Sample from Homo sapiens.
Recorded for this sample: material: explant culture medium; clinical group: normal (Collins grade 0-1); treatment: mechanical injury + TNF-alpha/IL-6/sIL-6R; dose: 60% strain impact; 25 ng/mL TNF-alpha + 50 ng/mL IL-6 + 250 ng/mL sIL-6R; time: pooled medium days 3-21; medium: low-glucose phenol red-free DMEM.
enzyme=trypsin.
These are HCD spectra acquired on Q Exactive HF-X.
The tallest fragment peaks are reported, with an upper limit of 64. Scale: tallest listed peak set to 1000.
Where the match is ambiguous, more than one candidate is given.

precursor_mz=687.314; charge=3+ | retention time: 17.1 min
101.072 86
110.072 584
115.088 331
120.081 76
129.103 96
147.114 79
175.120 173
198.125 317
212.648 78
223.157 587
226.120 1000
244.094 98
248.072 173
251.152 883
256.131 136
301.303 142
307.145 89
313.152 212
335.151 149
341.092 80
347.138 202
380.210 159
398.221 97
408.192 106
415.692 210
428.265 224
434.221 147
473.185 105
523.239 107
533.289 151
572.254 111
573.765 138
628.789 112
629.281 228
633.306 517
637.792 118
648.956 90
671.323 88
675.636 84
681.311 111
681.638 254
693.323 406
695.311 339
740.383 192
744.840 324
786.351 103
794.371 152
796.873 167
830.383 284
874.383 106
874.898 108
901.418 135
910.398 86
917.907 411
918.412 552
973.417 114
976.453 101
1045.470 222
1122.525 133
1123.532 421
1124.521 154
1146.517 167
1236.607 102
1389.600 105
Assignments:
175.120	y1
335.151	y2
434.221	y3
533.289	y4
693.323	y5
830.383	y6
415.692	y6^2+
901.418	y7
1045.470	y9
523.239	y9^2+
1146.517	y10
573.765	y10^2+
637.792	y11^2+
1389.600	y12
695.311	y12^2+
744.840	y13^2+
794.371	y14^2+
874.383	y15^2+
917.907	y16^2+
226.120	b2
313.152	b3
473.185	b4
572.254	b5
671.323	b6
786.351	b7
628.789	y11-H2O^2+
629.281	y11-NH3^2+
973.417	y17-NH3^2+
198.125	a2
681.311	precursor-H2O^3+
681.638	precursor-NH3^3+
244.094	DQ internal
248.072	SC[Carbamidomethyl] internal
347.138	SC[Carbamidomethyl]V internal
101.072	imm(Q)
110.072	imm(H)
918.412	y16^2+ iso1
Matches:
- PQSC[Carbamidomethyl]VVDQTGSAHC[Carbamidomethyl]VVC[Carbamidomethyl]R (99%)
Modified residues: carbamidomethylation on C4, carbamidomethylation on C14 and carbamidomethylation on C17; Molecular formula: C81H134N28O29S3; Backbone bonds with an ion: 15 of 17; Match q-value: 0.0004; Order not fixed by the main ion series: P1-Q2, G10-S11